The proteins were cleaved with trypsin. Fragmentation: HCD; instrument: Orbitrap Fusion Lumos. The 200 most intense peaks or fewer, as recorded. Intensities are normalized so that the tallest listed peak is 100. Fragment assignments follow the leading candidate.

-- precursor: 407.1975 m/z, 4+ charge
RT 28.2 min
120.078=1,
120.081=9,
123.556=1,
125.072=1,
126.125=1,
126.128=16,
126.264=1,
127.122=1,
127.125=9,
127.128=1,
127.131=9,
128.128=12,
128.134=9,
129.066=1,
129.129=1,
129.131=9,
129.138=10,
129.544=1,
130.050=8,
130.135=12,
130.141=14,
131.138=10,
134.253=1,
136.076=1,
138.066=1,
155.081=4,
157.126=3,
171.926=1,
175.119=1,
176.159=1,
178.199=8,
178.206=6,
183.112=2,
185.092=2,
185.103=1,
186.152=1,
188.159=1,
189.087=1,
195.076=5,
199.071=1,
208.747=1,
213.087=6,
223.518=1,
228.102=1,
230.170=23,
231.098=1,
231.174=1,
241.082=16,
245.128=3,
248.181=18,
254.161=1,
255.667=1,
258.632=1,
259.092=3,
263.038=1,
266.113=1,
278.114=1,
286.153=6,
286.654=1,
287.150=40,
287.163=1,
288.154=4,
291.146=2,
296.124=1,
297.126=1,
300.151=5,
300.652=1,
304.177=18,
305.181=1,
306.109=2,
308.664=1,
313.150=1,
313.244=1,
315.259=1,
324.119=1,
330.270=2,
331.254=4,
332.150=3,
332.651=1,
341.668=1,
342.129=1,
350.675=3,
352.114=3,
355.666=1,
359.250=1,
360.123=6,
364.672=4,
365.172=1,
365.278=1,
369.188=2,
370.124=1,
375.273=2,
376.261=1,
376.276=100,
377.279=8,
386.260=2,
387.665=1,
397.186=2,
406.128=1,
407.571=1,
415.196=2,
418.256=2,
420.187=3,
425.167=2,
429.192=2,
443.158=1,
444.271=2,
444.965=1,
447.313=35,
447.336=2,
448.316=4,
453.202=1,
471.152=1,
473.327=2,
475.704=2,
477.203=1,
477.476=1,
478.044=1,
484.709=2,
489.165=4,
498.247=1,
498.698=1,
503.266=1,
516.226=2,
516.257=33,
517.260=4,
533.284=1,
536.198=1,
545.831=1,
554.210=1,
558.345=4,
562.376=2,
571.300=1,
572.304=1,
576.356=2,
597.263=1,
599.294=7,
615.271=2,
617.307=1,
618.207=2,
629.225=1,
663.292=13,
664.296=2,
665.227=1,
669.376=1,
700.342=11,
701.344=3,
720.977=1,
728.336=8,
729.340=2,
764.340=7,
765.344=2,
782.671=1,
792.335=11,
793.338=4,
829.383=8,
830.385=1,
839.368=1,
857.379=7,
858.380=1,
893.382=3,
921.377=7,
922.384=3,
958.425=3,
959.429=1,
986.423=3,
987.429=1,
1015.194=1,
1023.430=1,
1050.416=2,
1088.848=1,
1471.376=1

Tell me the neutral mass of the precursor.
Neutral mass: 1624.761 Da; formula: (m/z − 1.00728) × 4.

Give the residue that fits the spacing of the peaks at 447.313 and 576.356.
For a gap of 129.043, the match is glutamate (E), with residue mass 129.043.

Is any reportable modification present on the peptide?
Yes. To be listed: oxidation on M5 and a TMT 6/10/11-plex tag on K11.

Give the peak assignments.
376.276  y1 +K(tmt)
447.313  y2 +A
576.356  y3 +E
304.177  b2 +FR
516.257  b4 +PD
258.632  b4²⁺
663.292  b5 +M(ox)
332.150  b5²⁺
792.335  b6 +E
921.377  b7 +E
1050.416  b8 +E
359.250  y1-NH3
558.345  y3-H2O
287.150  b2-NH3
498.247  b4-H2O
599.294  b5-CH4SO
728.336  b6-CH4SO
387.665  b6-H2O²⁺
857.379  b7-CH4SO
986.423  b8-CH4SO
764.340  a6
893.382  a7
185.092  int PD-CO
213.087  int PD
231.098  int EE-CO
241.082  int EE-H2O
254.161  int RP
259.092  int EE
360.123  int PDM(ox)
369.188  int RPD
406.128  int M(ox)EE
489.165  int PDM(ox)E
516.226  int RPDM(ox)
618.207  int PDM(ox)EE
120.081  immonium F
230.170  tag ion
126.125  reporter ion
126.128  reporter ion
127.122  reporter ion
127.125  reporter ion
127.128  reporter ion
127.131  reporter ion
128.128  reporter ion
128.134  reporter ion
129.129  reporter ion
129.131  reporter ion
129.138  reporter ion
130.135  reporter ion
130.141  reporter ion
131.138  reporter ion
231.174  tag ion iso1
288.154  b2-NH3 iso1
305.181  b2 iso1
332.651  b5²⁺ iso1
377.279  y1 iso1
448.316  y2 iso1
517.260  b4 iso1
664.296  b5 iso1
729.340  b6-CH4SO iso1
765.344  a6 iso1
793.338  b6 iso1
858.380  b7-CH4SO iso1
922.384  b7 iso1
987.429  b8-CH4SO iso1

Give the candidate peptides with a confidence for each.
FRPDM(ox)EEEEAK(tmt) 0.99